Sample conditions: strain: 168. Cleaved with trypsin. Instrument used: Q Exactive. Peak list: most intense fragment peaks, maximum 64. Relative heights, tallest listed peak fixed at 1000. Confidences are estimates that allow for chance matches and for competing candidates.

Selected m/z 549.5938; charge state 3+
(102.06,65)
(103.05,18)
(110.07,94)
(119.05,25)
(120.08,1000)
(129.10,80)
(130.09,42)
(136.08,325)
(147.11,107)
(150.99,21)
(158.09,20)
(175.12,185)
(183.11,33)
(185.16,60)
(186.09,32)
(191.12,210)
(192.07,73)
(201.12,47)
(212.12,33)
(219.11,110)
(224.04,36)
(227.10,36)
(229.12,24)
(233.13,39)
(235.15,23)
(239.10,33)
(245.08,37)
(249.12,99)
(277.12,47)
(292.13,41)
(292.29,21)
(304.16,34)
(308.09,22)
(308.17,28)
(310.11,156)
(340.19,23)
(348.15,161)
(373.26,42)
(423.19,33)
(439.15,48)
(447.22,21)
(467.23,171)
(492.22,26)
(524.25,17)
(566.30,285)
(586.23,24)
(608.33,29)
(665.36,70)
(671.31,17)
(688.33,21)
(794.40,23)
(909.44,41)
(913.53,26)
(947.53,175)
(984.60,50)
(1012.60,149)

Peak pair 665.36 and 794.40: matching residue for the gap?
Spacing 129.04 -> glutamate (E), residue mass 129.04.

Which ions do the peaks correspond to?
175.12 y1 +R, 304.16 y2 +E, 467.23 y3 +Y, 566.30 y4 +V, 665.36 y5 +V, 794.40 y6 +E, 909.44 y7 +D, 219.11 b2 +AF, 348.15 b3 +E, 447.22 b4 +V, 158.09 y1-17, 191.12 a2, 201.12 internal EV-28, 229.12 internal EV, 245.08 internal DE, 249.12 internal FE-28, 277.12 internal FE, 292.13 internal YQ, 102.06 imm E, 120.08 imm F, 136.08 imm Y

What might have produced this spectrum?
AFEVYQDEVVYER, 99%

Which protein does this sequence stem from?
CTP synthase (pyrG, P13242), residues 446 to 458.

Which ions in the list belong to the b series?
b2, b3 and b4.

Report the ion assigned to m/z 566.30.
m/z 566.30 is assigned as y4, that is, the last 4 residues (VYER), charge 1+.